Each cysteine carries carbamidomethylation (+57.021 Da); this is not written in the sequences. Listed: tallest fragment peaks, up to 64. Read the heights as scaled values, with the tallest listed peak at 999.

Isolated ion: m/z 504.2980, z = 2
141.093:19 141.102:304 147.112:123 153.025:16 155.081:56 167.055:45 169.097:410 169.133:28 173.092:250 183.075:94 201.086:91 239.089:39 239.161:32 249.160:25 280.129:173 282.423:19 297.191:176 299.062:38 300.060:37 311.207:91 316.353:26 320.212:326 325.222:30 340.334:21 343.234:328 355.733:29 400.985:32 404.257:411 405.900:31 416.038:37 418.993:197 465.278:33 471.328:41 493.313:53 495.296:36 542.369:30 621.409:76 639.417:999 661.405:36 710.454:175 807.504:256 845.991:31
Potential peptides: {"EAPAPAKPVK": "confident, 99%"}
Modifications: none; Molecular formula: C46H78N12O13; Calculated monoisotopic mass: 1006.5811 Da; Precursor error: +0.3 ppm; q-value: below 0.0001; Source protein: Uncharacterized protein (Bd0952, Q6MPA7); Residues: 73-82; Taxon: Bdellovibrio bacteriovorus; Precursor neutral mass: 1006.581 Da
Peak annotations: 141.102 = int AP-CO, 147.112 = y1, 169.097 = int AP, 173.092 = a2, 183.075 = b2-H2O, 201.086 = b2, 280.129 = b3-H2O, 297.191 = int PAK, 320.212 = y6++, 325.222 = y3-H2O, 343.234 = y3, 355.733 = y7++, 404.257 = y8++, 465.278 = int PAPAK, 471.328 = y4, 493.313 = int PAKPV, 495.296 = parent-H2O++, 542.369 = y5, 639.417 = y6, 710.454 = y7, 807.504 = y8

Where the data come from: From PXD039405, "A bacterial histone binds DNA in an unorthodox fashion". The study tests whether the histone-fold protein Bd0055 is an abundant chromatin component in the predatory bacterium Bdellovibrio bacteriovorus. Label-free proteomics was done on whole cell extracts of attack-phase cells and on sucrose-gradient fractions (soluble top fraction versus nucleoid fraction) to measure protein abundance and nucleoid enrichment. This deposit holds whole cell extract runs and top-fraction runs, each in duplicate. Proteins were proteolysed with trypsin. Fragmentation | HCD.